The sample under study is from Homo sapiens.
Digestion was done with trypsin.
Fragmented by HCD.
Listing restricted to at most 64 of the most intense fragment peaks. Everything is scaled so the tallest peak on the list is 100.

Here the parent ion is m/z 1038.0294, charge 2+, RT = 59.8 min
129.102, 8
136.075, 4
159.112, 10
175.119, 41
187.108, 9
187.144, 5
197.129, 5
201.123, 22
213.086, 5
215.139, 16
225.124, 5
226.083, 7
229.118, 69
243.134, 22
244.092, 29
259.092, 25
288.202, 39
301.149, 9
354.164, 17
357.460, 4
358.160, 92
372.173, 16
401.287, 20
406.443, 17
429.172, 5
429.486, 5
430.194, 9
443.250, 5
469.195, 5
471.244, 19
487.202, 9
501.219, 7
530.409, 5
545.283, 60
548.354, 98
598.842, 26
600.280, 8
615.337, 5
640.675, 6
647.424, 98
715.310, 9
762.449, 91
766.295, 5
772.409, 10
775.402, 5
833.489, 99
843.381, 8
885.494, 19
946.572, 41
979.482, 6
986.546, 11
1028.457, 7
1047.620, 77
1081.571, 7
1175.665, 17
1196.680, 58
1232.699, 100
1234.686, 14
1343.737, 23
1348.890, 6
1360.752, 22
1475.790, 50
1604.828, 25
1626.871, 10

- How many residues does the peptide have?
  It has 18 residues.

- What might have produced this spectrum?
  #1 VEELEDQGQTLAN(deam)VFILR	0.90

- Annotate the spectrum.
  y1 175.12, int. TL-28 187.14, int. TL-18 197.13, a2 201.12, int. TL 215.14, int. EL-18 225.12, b2 229.12, int. EL 243.13, int. DQ 244.09, int. EE 259.09, y2 288.20, b3 358.16, y3 401.29, int. DQGQ 429.17, a4 443.25, b4 471.24, int. ELED 487.20, int. EELE 501.22, y4 548.35, b5 600.28, y5 647.42, b6 715.31, y6 762.45, y7 833.49, b7 843.38, y8 946.57, b9 1028.46, y9 1047.62, y10 1175.67, y11 1232.70, y12-17 1343.74, y12 1360.75, y13 1475.79, y14 1604.83

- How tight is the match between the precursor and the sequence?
  The m/z should be 1038.0364 in theory, so the error is -6.7 ppm.